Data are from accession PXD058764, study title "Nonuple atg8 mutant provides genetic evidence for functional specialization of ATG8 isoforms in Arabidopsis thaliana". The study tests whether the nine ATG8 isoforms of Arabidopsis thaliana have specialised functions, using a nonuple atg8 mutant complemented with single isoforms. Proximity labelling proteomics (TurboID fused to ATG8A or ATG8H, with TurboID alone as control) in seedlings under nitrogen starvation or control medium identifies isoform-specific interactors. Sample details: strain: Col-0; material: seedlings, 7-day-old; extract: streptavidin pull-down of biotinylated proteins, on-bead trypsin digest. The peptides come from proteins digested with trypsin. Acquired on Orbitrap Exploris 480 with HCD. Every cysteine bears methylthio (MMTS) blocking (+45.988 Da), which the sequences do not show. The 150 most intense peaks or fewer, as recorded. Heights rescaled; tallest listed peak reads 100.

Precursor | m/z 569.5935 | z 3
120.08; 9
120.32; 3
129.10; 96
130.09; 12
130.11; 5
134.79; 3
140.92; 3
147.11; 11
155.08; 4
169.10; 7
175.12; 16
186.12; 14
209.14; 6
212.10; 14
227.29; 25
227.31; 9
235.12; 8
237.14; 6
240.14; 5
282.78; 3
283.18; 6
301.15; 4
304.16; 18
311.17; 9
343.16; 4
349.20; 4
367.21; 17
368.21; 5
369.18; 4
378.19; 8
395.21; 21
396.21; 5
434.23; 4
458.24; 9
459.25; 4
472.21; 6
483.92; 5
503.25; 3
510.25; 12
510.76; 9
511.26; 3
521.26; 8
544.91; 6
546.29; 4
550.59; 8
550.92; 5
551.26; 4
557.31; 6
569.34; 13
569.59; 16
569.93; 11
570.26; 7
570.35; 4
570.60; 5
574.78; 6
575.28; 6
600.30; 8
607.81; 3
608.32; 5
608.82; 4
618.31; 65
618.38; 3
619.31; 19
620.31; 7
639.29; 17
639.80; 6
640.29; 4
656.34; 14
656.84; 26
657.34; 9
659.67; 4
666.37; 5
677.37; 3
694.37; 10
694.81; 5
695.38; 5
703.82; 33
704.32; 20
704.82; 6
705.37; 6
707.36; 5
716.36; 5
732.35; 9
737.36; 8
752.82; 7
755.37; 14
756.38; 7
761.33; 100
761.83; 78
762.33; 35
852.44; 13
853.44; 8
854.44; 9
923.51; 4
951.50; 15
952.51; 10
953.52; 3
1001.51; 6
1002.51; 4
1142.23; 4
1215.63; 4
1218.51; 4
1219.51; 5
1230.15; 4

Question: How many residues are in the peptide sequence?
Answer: It has 14 residues.

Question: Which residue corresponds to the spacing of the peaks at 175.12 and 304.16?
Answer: Observed difference: 129.04. Matching residue: glutamate (E). Residue mass: 129.04.

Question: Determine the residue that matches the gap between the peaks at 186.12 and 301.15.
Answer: The residue mass of aspartate (D) is 115.03, which matches the gap of 115.03.

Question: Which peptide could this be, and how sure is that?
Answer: GKDEEEMRGEIEER (99%)

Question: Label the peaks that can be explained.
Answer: 169.10 b2-NH3, 175.12 y1, 186.12 b2, 301.15 b3, 304.16 y2, 510.25 y8++, 510.76 y8++ iso1, 511.26 y8++ iso2, 546.29 y4, 550.59 y13+++, 550.92 y13+++ iso1, 551.26 y13+++ iso2, 569.59 precursor+++, 569.93 precursor+++ iso1, 570.26 precursor+++ iso2, 570.60 precursor+++ iso3, 574.78 y9++, 575.28 y9++ iso1, 639.29 y10++, 639.80 y10++ iso1, 640.29 y10++ iso2, 694.81 y11-H2O++, 703.82 y11++, 704.32 y11++ iso1, 704.82 y11++ iso2, 732.35 y6, 752.82 y12-NH3++, 761.33 y12++, 761.83 y12++ iso1, 762.33 y12++ iso2